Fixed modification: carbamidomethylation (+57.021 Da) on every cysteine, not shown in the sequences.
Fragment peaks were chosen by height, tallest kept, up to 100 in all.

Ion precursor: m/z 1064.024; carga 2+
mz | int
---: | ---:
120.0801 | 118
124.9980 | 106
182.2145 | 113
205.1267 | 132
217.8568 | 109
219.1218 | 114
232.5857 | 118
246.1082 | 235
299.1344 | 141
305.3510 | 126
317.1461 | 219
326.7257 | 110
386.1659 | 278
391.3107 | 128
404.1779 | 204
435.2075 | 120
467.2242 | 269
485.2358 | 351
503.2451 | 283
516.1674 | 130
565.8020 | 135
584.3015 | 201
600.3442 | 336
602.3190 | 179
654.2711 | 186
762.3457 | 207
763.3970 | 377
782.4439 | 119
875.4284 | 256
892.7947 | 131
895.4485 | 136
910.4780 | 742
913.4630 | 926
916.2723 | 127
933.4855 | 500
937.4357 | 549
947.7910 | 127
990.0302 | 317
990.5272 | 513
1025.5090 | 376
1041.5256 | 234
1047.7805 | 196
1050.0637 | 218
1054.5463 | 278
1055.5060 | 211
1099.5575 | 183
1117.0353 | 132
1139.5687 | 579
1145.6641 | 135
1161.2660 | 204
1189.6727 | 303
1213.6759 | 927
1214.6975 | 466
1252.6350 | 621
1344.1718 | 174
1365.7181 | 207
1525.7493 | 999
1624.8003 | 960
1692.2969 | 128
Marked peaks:
600.3442,y_5
910.4780,y_7 +FY
1025.5090,y_8 +N[+0.9840]
1252.6350,y_10 +LN
1365.7181,y_11 +L
1525.7493,y_12 +C
1624.8003,y_13 +V
246.1082,b_3 +SGT
317.1461,b_4 +A
404.1779,b_5 +S
503.2451,b_6 +V
602.3190,b_7 +V
762.3457,b_8 +C
875.4284,b_9 +L
299.1344,b_4-18
386.1659,b_5-18
485.2358,b_6-18
584.3015,b_7-18
1055.5060,precursor-17^2
120.0801,imm F
Suggested sequence: SGTASVVCLLNN[+0.9840]FYPREAK
Assignment confidence: 98%
Modifications: deamidation on N12 | Chemical formula: C93H147N25O30S | Calculated mass: 2126.0466 Da | Intensity explained: 42% | Bond coverage: 10 of 18 | Neutral mass: 2126.033 Da | Order not fixed by the main ion series: S1-T3, L10-N11, F13-Y14, P15-K19

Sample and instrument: Sample origin: Homo sapiens. Proteolysis was carried out with trypsin. Note that fragmentation was by HCD.